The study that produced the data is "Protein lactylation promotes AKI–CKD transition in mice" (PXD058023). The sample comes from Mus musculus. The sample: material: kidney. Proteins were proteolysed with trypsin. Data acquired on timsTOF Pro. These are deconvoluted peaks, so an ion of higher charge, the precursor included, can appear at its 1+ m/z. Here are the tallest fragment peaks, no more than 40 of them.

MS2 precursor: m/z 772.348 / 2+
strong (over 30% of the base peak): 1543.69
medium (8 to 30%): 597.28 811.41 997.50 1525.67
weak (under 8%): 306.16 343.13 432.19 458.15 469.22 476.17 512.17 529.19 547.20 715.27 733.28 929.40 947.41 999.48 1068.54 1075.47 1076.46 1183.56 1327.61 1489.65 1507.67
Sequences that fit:
#1 ESGSDAWK(hib)QYMR: 0.90
Molecular formula: C66H98N18O23S; Calculated mass: 1542.6773 Da; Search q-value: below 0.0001; Neutral mass: 1542.681 Da
Identified fragments:
* 306.16 = y2
* 469.22 = y3
* 597.28 = y4
* 811.41 = y5
* 997.50 = y6
* 1068.54 = y7
* 1183.56 = y8
* 1327.61 = y10
* 476.17 = b5
* 547.20 = b6
* 733.28 = b7
* 947.41 = b8
* 1075.47 = b9
* 343.13 = b4-H2O
* 458.15 = b5-H2O
* 529.19 = b6-H2O
* 715.27 = b7-H2O
* 929.40 = b8-H2O
* 1543.69 = parent